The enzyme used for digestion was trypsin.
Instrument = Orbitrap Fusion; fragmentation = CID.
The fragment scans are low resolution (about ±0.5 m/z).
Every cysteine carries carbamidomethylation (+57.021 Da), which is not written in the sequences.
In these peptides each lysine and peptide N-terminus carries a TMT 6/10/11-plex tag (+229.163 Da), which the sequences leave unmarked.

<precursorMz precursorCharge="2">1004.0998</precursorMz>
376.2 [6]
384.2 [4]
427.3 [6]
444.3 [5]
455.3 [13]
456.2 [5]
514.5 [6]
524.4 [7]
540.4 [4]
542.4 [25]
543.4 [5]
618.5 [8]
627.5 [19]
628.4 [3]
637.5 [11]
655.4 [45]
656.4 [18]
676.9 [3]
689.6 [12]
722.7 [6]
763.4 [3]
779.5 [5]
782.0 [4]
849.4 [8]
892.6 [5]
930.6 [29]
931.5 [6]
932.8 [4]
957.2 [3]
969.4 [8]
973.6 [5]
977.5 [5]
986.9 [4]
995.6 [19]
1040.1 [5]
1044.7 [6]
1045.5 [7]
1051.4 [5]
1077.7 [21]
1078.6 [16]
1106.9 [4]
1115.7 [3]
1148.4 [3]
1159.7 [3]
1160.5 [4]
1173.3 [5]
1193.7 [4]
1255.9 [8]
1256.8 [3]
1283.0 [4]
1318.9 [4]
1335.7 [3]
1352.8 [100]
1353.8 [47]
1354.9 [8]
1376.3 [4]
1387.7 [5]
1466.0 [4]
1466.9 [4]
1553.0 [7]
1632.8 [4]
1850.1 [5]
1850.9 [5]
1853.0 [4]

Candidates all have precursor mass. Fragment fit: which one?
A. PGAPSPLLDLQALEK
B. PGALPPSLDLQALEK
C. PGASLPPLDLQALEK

C

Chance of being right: 0.99
Matched peaks:
- y1, 376.2
- b2, 384.2
- a3, 427.3
- b3, 455.3
- b3+i, 456.2
- b4-H2O, 524.4
- b4, 542.4
- b4+i, 543.4
- y3, 618.5
- a5, 627.5
- b5-H2O, 637.5
- b5, 655.4
- b5+i, 656.4
- y10²⁺, 676.9
- y4, 689.6
- b7, 849.4
- y6, 930.6
- y6+i, 931.5
- b9, 1077.7
- b9+i, 1078.6
- y9, 1255.9
- y9+i, 1256.8
- b11, 1318.9
- y10-NH3, 1335.7
- y10, 1352.8
- y10+i, 1353.8
- y11, 1466.0
- y11+i, 1466.9
- y12, 1553.0